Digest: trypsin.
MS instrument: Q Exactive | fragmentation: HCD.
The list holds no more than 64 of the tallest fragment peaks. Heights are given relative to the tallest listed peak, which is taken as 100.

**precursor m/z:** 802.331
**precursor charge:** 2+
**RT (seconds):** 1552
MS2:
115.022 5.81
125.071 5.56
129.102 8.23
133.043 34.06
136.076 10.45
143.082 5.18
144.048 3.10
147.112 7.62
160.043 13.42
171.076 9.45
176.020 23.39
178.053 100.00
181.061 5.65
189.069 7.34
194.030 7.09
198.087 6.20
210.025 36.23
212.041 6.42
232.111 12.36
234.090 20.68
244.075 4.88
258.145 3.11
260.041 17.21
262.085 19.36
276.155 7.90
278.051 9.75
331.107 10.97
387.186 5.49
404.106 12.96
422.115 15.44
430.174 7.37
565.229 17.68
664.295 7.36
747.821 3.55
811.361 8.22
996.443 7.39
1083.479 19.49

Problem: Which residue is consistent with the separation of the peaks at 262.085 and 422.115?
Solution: With a residue mass of 160.031, cysteine (C) with carbamidomethylation matches the gap of 160.030.

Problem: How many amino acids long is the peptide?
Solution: 13 residues.

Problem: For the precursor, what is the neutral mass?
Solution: 1602.647 Da, where the mass equals 2 times (m/z − 1.00728).

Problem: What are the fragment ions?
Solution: 129.102 = y1-H2O; 133.043 = a1; 147.112 = y1; 234.090 = a2; 244.075 = b2-H2O; 258.145 = y2-H2O; 262.085 = b2; 276.155 = y2; 387.186 = y3-H2O; 404.106 = b3-H2O; 422.115 = b3; 565.229 = y4; 664.295 = y5; 811.361 = y6; 996.443 = y8; 1083.479 = y9

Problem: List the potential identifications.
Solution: C[Carbamidomethyl]TC[Carbamidomethyl]VSGQFVC[Carbamidomethyl]EEK, probability 0.99

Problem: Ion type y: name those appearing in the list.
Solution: y1, y2, y4, y5, y6, y8 and y9.